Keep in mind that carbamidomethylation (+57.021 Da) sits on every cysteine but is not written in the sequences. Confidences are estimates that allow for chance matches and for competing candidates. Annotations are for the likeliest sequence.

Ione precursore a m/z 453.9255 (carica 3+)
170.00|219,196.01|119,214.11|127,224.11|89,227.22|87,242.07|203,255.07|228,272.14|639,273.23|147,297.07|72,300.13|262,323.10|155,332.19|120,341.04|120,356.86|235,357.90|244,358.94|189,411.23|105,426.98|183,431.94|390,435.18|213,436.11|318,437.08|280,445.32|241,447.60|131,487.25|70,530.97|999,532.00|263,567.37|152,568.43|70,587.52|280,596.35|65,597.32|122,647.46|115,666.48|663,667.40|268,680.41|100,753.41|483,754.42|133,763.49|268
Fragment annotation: 332.19 -> y3; 445.32 -> y4; 647.46 -> y6; 487.25 -> y10++; 530.97 -> y11++; 587.52 -> y12++; 300.13 -> b2; 596.35 -> b6-H2O; 272.14 -> a2
Proposed sequence: WISGIGVDSIGKK (0.99)
Formula: C62H102N16O18 | Precursor error: -0.8 ppm | Bonds covered: 6 of 12 | Neutral mass: 1358.755 Da | Order taken from the database: G4-V7, D8-S9, G11-K13

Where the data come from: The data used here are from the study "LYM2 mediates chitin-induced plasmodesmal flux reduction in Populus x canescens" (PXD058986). Sample organism: Populus tremula x Populus alba. Sample conditions: strain: INRA 717-1B4; material: leaf; extract: chitin bead affinity pull-down, SDS-PAGE gel slice in-gel tryptic digest. The digest was prepared with trypsin. The mass spectrometer was LTQ Orbitrap Velos. Fragment masses are of low resolution, good to about 0.5 m/z.